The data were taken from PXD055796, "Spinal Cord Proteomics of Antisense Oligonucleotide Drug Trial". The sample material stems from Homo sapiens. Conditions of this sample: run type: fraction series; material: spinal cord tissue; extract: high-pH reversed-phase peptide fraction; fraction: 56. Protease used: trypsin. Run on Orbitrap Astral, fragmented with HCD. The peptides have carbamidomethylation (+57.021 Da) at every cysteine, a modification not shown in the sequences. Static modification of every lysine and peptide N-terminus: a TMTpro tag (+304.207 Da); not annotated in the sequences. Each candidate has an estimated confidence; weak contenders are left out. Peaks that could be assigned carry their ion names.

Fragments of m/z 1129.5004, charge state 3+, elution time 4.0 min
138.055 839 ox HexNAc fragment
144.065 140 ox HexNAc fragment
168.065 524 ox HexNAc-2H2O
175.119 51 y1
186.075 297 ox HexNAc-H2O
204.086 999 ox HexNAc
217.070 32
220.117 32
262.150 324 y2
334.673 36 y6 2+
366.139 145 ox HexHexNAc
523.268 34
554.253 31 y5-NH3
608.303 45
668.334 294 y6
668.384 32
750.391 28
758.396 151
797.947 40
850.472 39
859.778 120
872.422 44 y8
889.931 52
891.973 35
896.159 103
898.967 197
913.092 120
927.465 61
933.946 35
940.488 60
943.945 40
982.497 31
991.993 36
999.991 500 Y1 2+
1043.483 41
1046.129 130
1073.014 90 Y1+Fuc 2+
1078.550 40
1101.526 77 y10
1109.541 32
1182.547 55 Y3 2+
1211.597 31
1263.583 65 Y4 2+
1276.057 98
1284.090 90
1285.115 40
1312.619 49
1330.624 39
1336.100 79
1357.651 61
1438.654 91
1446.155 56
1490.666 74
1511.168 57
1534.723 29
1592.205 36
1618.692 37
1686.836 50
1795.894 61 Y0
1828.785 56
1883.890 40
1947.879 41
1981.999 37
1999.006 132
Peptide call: FENQTGFPPPDSR, glycosylated (about 1591 Da of glycan, composition uncertain)
Est. probability: 0.90
Observed mass: 3385.479 Da